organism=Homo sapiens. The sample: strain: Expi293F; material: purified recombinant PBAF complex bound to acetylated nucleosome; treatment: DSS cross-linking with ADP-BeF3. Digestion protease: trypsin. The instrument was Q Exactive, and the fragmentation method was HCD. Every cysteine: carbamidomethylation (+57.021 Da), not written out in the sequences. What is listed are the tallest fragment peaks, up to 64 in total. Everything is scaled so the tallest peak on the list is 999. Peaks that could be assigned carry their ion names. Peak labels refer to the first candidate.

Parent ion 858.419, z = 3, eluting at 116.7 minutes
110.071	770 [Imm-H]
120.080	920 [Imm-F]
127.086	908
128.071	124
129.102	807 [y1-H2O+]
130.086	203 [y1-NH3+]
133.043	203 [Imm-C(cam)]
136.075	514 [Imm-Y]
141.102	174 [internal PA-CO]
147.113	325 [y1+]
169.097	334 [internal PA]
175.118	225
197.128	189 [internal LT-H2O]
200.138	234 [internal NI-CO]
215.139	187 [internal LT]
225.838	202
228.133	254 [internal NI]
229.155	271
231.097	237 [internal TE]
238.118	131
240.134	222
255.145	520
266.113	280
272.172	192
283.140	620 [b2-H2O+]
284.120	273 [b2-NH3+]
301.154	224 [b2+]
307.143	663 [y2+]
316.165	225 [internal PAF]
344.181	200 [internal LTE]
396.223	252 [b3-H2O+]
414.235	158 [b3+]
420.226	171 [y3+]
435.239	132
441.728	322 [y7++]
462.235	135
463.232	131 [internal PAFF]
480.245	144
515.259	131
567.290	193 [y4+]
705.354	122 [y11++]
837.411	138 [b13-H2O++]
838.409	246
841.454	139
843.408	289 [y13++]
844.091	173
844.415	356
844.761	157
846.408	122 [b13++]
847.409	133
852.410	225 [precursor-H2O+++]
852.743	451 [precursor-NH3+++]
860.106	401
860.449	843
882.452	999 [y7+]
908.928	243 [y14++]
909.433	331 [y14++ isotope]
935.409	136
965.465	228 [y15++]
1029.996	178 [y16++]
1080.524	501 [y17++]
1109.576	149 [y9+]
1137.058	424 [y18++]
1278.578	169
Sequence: EK(+43.01)LTELMFEHYNIPAFFLCK
Match confidence: weak, 60%
Could also be: (+43.01)-EKLTELMFEHYNIPAFFLCK (very weak, 25%)
These differ only in where the modification sits.
Taxon: Homo sapiens | Precursor neutral mass: 2572.235 Da